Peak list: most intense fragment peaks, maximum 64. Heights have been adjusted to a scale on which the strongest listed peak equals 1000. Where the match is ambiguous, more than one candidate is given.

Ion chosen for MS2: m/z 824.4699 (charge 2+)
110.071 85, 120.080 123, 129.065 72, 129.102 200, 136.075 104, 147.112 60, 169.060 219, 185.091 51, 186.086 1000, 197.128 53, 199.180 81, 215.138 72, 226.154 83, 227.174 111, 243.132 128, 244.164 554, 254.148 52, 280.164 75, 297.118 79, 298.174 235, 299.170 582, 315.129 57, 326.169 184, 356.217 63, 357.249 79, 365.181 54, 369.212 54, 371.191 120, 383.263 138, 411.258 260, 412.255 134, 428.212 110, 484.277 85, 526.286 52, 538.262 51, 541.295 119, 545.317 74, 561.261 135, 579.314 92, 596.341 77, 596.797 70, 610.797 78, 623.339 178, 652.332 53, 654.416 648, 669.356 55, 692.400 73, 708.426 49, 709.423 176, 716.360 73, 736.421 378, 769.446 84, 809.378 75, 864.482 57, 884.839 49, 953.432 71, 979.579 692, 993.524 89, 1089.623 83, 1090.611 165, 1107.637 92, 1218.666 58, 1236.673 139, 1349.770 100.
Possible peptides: {"GQILEQPLDPSLIPK": "99%"}
Calculated mass: 1646.9243 Da; Matched intensity: 72%; Backbone bonds with an ion: 10 of 14; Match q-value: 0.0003; Measured neutral mass: 1646.925 Da
Labelled peaks:
* 186.086 = b2
* 979.579 = y9
* 654.416 = y6
* 299.170 = b3
* 244.164 = y2
* 411.258 = int(PSLI)
* 298.174 = int(PSL)
* 169.060 = b2-NH3
* 129.102 = y1-H2O
* 326.169 = int(PLD)
* 623.339 = int(PLDPSL)
* 1090.611 = y10-NH3
* 1236.673 = y11
* 412.255 = b4
* 243.132 = int(LE)
* 371.191 = int(LEQ)
* 541.295 = b5
* 227.174 = int(IL)
* 1349.770 = y12
* 1107.637 = y10
* 484.277 = int(QILE)
* 769.446 = y7
* 226.154 = y2-H2O
* 1089.623 = y10-H2O
* 199.180 = int(IL-CO)
* 357.249 = y3
* 280.164 = int(PSL-H2O)
* 545.317 = y10-H2O++
* 215.138 = int(LE-CO)
* 356.217 = int(ILE)
* 147.112 = y1
* 1218.666 = y11-H2O
* 669.356 = b6
* 652.332 = b6-NH3
* 185.091 = int(PS)

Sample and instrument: The material is from Homo sapiens. HLA ligandomics of clear cell renal cell carcinoma tumors, paired non-tumor kidney tissue and benign tissues was used to find tumor-exclusive HLA-presented peptides. These were intersected with ccRCC-enriched pathway genes from transcriptomics to propose immunotherapy targets. Sample details: material: tumor tissue; clinical group: clear cell renal cell carcinoma; extract: HLA class II peptides (Tü39 and L243 immunoprecipitation). Data were acquired on peptides that had not been treated with a protease. Mass spectrometer LTQ Orbitrap, fragmentation HCD.